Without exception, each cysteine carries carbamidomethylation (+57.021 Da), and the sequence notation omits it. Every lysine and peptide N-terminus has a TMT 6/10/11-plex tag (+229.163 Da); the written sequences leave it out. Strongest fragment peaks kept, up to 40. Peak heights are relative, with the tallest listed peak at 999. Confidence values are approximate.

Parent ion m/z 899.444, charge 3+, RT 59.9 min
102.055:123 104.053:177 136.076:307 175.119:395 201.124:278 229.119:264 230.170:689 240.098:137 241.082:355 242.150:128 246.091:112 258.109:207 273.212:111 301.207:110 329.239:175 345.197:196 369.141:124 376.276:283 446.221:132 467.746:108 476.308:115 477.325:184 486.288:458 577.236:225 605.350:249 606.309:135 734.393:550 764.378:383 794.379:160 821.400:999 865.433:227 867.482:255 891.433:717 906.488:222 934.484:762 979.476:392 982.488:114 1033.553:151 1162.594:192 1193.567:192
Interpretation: VFEEMNVDLQEELPSLW[+31.9898]NSR
Confidence: highly likely, 85%
Alternative assignments: nothing close
PTMs: dioxidation on W17
Formula: C115[13C]4H183N28[15N]O40S
Monoisotopic mass: 2695.3002 Da
Cleavages seen: 10 of 19
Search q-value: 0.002
Source protein: Myc box-dependent-interacting protein 1 (Bin1, O08539)
Neutral mass: 2695.310 Da
Stretches of unproven order: V7-D8, L9-L13, S15-S19
Fragment assignments:
| m/z | ion |
|---|---|
| 102.055 | imm E |
| 104.053 | imm M |
| 175.119 | y1 |
| 230.170 | tag ion |
| 329.239 | b1 |
| 446.221 | y7^2 |
| 476.308 | b2 |
| 577.236 | y4-NH3 |
| 605.350 | b3 |
| 734.393 | b4 |
| 794.379 | y6 |
| 865.433 | b5 |
| 891.433 | y7 |
| 979.476 | b6 |
| 1193.567 | b8 |

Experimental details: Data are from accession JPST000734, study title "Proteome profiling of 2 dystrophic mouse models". The sample was taken from Mus musculus. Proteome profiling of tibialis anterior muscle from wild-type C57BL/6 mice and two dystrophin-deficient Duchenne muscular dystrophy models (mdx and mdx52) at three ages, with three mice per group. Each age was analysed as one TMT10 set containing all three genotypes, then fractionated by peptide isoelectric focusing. Experimental condition: strain: C57BL/6 background; material: tibialis anterior muscle; health: mixed: healthy and Duchenne muscular dystrophy models; multiplexed genotypes: wild type, mdx, mdx52 (3 mice each); fraction: IEF fraction 13. The sample was digested using trypsin. Spectra were acquired by HCD fragmentation; the instrument was Q Exactive.